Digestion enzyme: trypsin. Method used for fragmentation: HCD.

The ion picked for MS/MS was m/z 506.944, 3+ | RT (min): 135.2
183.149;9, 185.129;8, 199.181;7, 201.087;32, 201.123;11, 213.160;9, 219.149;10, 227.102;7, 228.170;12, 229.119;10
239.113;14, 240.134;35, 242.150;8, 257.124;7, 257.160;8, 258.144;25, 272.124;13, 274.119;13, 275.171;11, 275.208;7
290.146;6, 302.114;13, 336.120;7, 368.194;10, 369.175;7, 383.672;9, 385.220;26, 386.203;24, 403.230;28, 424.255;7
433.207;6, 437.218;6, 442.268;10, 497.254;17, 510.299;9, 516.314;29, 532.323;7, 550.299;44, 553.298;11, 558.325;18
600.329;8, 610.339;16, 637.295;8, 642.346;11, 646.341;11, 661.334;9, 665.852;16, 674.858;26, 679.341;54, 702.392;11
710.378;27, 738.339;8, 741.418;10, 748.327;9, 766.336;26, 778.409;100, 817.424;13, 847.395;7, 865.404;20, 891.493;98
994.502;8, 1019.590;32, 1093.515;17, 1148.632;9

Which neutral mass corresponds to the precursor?
Computed: 1517.810 Da. Method: (m/z − 1.00728) × 3.

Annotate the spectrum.
290.146 (y2); 403.230 (y3); 550.299 (y4); 679.341 (y5); 778.409 (y6); 891.493 (y7); 1019.590 (y8); 510.299 (y8(2+)); 1148.632 (y9); 610.339 (y10(2+)); 674.858 (y11(2+)); 710.378 (y12(2+)); 741.418 (b7); 385.220 (y3-H2O); 386.203 (y3-NH3); 661.334 (y5-H2O); 665.852 (y11-H2O(2+)); 201.087 (int AE); 201.123 (int VE-CO); 213.160 (int IV); 229.119 (int VE); 240.134 (int EK-H2O); 258.144 (int EK); 272.124 (int AEA); 442.268 (int AEKI)

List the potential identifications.
VAEAEKIVEFIDR
Certainty: 99%

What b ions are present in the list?
b7.